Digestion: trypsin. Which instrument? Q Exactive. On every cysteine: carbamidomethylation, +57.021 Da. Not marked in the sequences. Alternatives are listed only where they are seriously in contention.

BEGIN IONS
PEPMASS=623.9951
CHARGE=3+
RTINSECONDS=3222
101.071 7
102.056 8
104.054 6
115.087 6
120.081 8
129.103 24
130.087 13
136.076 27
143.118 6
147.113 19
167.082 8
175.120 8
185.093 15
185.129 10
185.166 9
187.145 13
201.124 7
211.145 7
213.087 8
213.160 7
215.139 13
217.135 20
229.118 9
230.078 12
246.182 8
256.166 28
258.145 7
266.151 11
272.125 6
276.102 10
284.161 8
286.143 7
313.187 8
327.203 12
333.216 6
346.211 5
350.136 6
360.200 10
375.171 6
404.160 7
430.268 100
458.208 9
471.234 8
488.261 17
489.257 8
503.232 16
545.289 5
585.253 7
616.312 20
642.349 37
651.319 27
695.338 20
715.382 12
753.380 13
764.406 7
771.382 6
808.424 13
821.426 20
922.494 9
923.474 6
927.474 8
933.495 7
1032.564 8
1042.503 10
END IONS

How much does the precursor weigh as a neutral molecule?
The m/z less the proton mass (1.00728), all multiplied by 3, is 1868.963 Da.

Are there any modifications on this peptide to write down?
Yes. Reportable: oxidation on M3.

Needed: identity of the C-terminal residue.
Lysine (K).

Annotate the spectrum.
* 101.071 = a2
* 102.056 = immonium E
* 104.054 = immonium M
* 129.103 = y1-H2O
* 130.087 = y1-NH3
* 147.113 = y1
* 246.182 = y2
* 266.151 = PSV-H2O internal
* 272.125 = DGV internal
* 276.102 = b3
* 284.161 = PSV internal
* 286.143 = IDG internal
* 333.216 = y3
* 375.171 = M[Oxidation]QV internal
* 404.160 = b4
* 430.268 = y4
* 503.232 = b5
* 545.289 = y5
* 616.312 = b6
* 642.349 = y6
* 715.382 = b7
* 753.380 = y7-H2O
* 771.382 = y7
* 927.474 = y9
* 1042.503 = y10

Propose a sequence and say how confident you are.
1. AGM[Oxidation]QVLVIDGVEPDPSVK - confident, 99%
Probable co-eluting peptide: DNNDIAMATTGLYQQGR, charge 3, m/z 623.30; its peaks: y1 175.120, b2 230.078, y3 360.200, y4 488.261, y5 651.319, y6 764.406, y7 821.426